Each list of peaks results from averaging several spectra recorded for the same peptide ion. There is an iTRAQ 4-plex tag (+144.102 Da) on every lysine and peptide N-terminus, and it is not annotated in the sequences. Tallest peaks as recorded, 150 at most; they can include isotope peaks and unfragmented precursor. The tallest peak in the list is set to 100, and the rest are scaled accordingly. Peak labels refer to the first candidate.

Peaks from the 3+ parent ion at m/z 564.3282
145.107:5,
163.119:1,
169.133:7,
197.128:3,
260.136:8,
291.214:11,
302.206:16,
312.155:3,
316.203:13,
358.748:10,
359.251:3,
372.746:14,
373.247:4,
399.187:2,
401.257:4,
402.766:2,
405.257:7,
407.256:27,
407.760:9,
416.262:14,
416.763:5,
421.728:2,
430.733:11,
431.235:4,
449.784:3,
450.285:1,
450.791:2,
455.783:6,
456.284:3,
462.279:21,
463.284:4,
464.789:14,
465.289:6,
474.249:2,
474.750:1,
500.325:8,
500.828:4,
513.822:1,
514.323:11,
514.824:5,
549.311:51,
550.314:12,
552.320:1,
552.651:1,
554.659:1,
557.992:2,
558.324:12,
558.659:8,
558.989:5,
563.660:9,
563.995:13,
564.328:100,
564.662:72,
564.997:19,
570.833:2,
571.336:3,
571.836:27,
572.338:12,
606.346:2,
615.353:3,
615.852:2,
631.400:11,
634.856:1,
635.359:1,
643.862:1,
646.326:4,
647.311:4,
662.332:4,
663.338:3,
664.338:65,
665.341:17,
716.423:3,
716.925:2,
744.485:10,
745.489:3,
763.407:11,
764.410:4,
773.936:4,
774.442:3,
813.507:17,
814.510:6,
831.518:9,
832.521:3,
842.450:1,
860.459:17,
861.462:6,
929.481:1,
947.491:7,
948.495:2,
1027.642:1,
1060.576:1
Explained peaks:
145.107  whole tag
169.133  PV-CO internal
197.128  PV internal
260.136  b1
291.214  y1
312.155  PVD internal
316.203  b3++
372.746  b4++
373.247  b4++ iso1
399.187  SPVD internal
405.257  y2
407.256  b5-H2O++
407.760  b5-H2O++ iso1
416.262  b5++
416.763  b5++ iso1
421.728  y7-H2O++
430.733  y7++
431.235  y7++ iso1
455.783  b6-H2O++
456.284  b6-H2O++ iso1
462.279  y3
463.284  y3 iso1
464.789  b6++
465.289  b6++ iso1
474.249  y8++
474.750  y8++ iso1
514.323  b7++
514.824  b7++ iso1
549.311  y4
550.314  y4 iso1
558.324  parent-H2O+++
558.659  parent-H2O+++ iso1
558.989  parent-H2O+++ iso2
564.328  parent+++
564.662  parent+++ iso1
564.997  parent+++ iso2
571.836  b8++
572.338  b8++ iso1
606.346  b9-H2O++
615.353  b9++
615.852  b9++ iso1
631.400  b3
634.856  b10-H2O++
635.359  b10-H2O++ iso1
643.862  b10++
646.326  y5-H2O
647.311  y5-NH3
664.338  y5
665.341  y5 iso1
716.423  y11++
716.925  y11++ iso1
744.485  b4
745.489  b4 iso1
763.407  y6
764.410  y6 iso1
813.507  b5-H2O
814.510  b5-H2O iso1
831.518  b5
832.521  b5 iso1
842.450  y7-H2O
860.459  y7
861.462  y7 iso1
929.481  y8-H2O
947.491  y8
948.495  y8 iso1
1027.642  b7
1060.576  y9
ID: DKVLSPVDSGNK [0.99]
Modifications: only the fixed ones
Elemental formula: C65[13C]9H127N18[15N]3O23
Cleavages seen: 10 of 11
Residues whose order the peaks leave open: K2-V3

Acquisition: The material is from Plasmodium falciparum. The fragmentation method was HCD.